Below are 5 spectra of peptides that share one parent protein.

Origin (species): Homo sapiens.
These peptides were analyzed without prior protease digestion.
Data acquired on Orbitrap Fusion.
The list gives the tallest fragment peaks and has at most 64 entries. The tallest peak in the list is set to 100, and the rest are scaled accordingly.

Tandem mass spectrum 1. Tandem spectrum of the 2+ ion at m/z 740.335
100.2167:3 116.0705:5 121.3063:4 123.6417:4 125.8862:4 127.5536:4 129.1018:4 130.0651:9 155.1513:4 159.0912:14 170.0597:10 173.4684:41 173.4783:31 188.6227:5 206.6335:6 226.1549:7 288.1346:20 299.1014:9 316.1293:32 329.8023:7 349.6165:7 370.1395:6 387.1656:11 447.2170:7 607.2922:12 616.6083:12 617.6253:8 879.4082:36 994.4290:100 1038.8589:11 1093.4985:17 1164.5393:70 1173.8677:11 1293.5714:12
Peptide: WEAVDGSQTETEK
Confidence: 99%
Competing matches: -
Fragment assignments:
100.2167 3 ?
116.0705 5 ?
121.3063 4 ?
123.6417 4 ?
125.8862 4 ?
127.5536 4 ?
129.1018 4 y1-H2O
130.0651 9 ?
155.1513 4 ?
159.0912 14 immonium W
170.0597 10 ?
173.4684 41 ?
173.4783 31 ?
188.6227 5 ?
206.6335 6 ?
226.1549 7 ?
288.1346 20 a2
299.1014 9 ?
316.1293 32 b2
329.8023 7 ?
349.6165 7 ?
370.1395 6 ?
387.1656 11 b3
447.2170 7 ?
607.2922 12 y5
616.6083 12 ?
617.6253 8 ?
879.4082 36 y8
994.4290 100 y9
1038.8589 11 ?
1093.4985 17 y10
1164.5393 70 y11
1173.8677 11 ?
1293.5714 12 y12

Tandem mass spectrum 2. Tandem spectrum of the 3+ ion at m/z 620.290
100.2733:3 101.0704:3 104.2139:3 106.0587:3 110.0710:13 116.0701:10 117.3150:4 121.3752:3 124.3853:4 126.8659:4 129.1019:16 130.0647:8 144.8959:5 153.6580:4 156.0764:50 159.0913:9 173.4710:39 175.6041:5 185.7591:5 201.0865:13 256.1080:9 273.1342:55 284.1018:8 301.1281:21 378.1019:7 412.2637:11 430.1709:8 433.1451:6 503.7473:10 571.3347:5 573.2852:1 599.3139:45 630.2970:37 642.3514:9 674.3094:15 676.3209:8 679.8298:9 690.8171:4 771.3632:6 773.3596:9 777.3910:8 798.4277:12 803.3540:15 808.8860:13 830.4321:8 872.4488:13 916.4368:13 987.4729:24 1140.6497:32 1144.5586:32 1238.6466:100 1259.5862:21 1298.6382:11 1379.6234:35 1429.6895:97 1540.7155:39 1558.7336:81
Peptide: NWEAVDGSQTETEKKH
Confidence: 99%
Competing matches: -
Fragment assignments:
100.2733 3 ?
101.0704 3 immonium Q
104.2139 3 ?
106.0587 3 ?
110.0710 13 immonium H
116.0701 10 ?
117.3150 4 ?
121.3752 3 ?
124.3853 4 ?
126.8659 4 ?
129.1019 16 ?
130.0647 8 ?
144.8959 5 ?
153.6580 4 ?
156.0764 50 y1
159.0913 9 immonium W
173.4710 39 ?
175.6041 5 ?
185.7591 5 ?
201.0865 13 ?
256.1080 9 ?
273.1342 55 a2
284.1018 8 b2-NH3
301.1281 21 b2
378.1019 7 ?
412.2637 11 y3
430.1709 8 b3
433.1451 6 ?
503.7473 10 ?
571.3347 5 ?
573.2852 1 ?
599.3139 45 ?
630.2970 37 y11++
642.3514 9 y5
674.3094 15 ?
676.3209 8 ?
679.8298 9 y12++
690.8171 4 ?
771.3632 6 y14-NH3++
773.3596 9 ?
777.3910 8 ?
798.4277 12 ?
803.3540 15 ?
808.8860 13 ?
830.4321 8 ?
872.4488 13 y7
916.4368 13 ?
987.4729 24 ?
1140.6497 32 ?
1144.5586 32 y10
1238.6466 100 ?
1259.5862 21 y11
1298.6382 11 ?
1379.6234 35 ?
1429.6895 97 y13
1540.7155 39 y14-H2O
1558.7336 81 y14
Likely also present: AEQM[+15.9949]RKIALESEGRPE/3 at m/z 620.65, with b2 201.0865, y6 674.3094, y7 803.3540, y8 916.4368, y9 987.4729

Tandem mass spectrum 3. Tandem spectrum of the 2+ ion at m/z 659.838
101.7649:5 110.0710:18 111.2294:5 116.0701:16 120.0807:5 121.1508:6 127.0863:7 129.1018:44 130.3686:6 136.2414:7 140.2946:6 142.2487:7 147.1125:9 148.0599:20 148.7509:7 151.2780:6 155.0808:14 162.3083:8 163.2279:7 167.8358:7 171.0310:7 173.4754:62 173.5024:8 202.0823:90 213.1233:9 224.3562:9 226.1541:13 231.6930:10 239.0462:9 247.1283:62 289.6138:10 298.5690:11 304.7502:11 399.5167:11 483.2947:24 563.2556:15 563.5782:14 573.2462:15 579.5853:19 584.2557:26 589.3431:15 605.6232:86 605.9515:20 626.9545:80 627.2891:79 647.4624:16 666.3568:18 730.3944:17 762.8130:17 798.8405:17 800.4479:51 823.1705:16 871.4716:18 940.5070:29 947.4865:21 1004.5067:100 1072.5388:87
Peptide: SNLGM[+15.9949]AKTGPVVE
Confidence: 99%
Competing matches: -
Fragment assignments:
101.7649 5 ?
110.0710 18 ?
111.2294 5 ?
116.0701 16 ?
120.0807 5 ?
121.1508 6 ?
127.0863 7 ?
129.1018 44 ?
130.3686 6 ?
136.2414 7 ?
140.2946 6 ?
142.2487 7 ?
147.1125 9 ?
148.0599 20 y1
148.7509 7 ?
151.2780 6 ?
155.0808 14 ?
162.3083 8 ?
163.2279 7 ?
167.8358 7 ?
171.0310 7 ?
173.4754 62 ?
173.5024 8 ?
202.0823 90 b2
213.1233 9 ?
224.3562 9 ?
226.1541 13 ?
231.6930 10 ?
239.0462 9 ?
247.1283 62 y2
289.6138 10 ?
298.5690 11 ?
304.7502 11 ?
399.5167 11 ?
483.2947 24 ?
563.2556 15 ?
563.5782 14 ?
573.2462 15 ?
579.5853 19 ?
584.2557 26 ?
589.3431 15 ?
605.6232 86 ?
605.9515 20 ?
626.9545 80 ?
627.2891 79 ?
647.4624 16 ?
666.3568 18 ?
730.3944 17 ?
762.8130 17 ?
798.8405 17 ?
800.4479 51 y8
823.1705 16 ?
871.4716 18 ?
940.5070 29 y10-CH4SO
947.4865 21 y9
1004.5067 100 y10
1072.5388 87 b11

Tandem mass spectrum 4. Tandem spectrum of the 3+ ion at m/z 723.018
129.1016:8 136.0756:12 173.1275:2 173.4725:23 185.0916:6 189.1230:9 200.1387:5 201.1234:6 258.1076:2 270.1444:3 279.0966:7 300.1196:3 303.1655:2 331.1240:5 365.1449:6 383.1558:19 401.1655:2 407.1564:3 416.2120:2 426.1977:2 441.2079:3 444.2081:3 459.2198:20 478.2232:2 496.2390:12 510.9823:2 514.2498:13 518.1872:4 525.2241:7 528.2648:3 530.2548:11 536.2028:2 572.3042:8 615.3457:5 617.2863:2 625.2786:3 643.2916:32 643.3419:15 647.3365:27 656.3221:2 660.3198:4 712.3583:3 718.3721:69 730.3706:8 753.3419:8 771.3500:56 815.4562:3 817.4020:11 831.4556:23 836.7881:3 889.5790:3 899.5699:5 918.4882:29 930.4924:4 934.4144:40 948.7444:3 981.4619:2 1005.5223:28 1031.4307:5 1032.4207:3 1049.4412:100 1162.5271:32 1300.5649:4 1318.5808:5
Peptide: DPSTLEQYDLSSLAKSEGGLG
Confidence: 98%
Competing matches: -
Fragment assignments:
129.1016 8 ?
136.0756 12 immonium Y
173.1275 2 LS-CO internal
173.4725 23 ?
185.0916 6 a2
189.1230 9 y2
200.1387 5 AK internal
201.1234 6 LS internal
258.1076 2 EQ internal
270.1444 3 ?
279.0966 7 YD internal
300.1196 3 b3
303.1655 2 y4
331.1240 5 SEGG internal
365.1449 6 ?
383.1558 19 b4-H2O
401.1655 2 b4
407.1564 3 QYD internal
416.2120 2 AKSE internal
426.1977 2 ?
441.2079 3 ?
444.2081 3 ?
459.2198 20 ?
478.2232 2 ?
496.2390 12 b5-H2O
510.9823 2 ?
514.2498 13 b5
518.1872 4 ?
525.2241 7 ?
528.2648 3 PSTLE internal
530.2548 11 ?
536.2028 2 ?
572.3042 8 ?
615.3457 5 ?
617.2863 2 ?
625.2786 3 b6-H2O
643.2916 32 b6
643.3419 15 ?
647.3365 27 y7
656.3221 2 PSTLEQ internal
660.3198 4 ?
712.3583 3 ?
718.3721 69 y8
730.3706 8 ?
753.3419 8 b7-H2O
771.3500 56 b7
815.4562 3 ?
817.4020 11 ?
831.4556 23 y9
836.7881 3 ?
889.5790 3 ?
899.5699 5 ?
918.4882 29 y10
930.4924 4 ?
934.4144 40 b8
948.7444 3 ?
981.4619 2 ?
1005.5223 28 y11
1031.4307 5 b9-H2O
1032.4207 3 b9-NH3
1049.4412 100 b9
1162.5271 32 b10
1300.5649 4 ?
1318.5808 5 b12-H2O

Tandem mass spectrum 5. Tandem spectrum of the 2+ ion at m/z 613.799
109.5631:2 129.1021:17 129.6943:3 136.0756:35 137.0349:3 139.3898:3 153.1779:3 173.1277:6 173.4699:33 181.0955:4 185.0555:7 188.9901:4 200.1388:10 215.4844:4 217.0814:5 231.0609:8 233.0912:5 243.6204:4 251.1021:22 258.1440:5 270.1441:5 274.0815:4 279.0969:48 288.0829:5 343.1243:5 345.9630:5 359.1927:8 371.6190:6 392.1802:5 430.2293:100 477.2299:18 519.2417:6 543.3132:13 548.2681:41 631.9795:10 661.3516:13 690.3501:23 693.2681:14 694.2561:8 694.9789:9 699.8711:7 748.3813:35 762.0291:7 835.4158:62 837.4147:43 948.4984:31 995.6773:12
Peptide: YDLSSLAKSEGG
Confidence: 99%
Competing matches: -
Fragment assignments:
109.5631 2 ?
129.1021 17 ?
129.6943 3 ?
136.0756 35 immonium Y
137.0349 3 ?
139.3898 3 ?
153.1779 3 ?
173.1277 6 ?
173.4699 33 ?
181.0955 4 ?
185.0555 7 ?
188.9901 4 ?
200.1388 10 AK internal
215.4844 4 ?
217.0814 5 SE internal
231.0609 8 ?
233.0912 5 ?
243.6204 4 ?
251.1021 22 a2
258.1440 5 ?
270.1441 5 ?
274.0815 4 ?
279.0969 48 b2
288.0829 5 ?
343.1243 5 ?
345.9630 5 ?
359.1927 8 SSLA internal
371.6190 6 ?
392.1802 5 b3
430.2293 100 ?
477.2299 18 y5
519.2417 6 ?
543.3132 13 ?
548.2681 41 y6
631.9795 10 ?
661.3516 13 y7
690.3501 23 ?
693.2681 14 ?
694.2561 8 ?
694.9789 9 ?
699.8711 7 ?
748.3813 35 y8
762.0291 7 ?
835.4158 62 y9
837.4147 43 ?
948.4984 31 y10
995.6773 12 ?

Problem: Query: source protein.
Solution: Cation-independent mannose-6-phosphate receptor (IGF2R, P11717).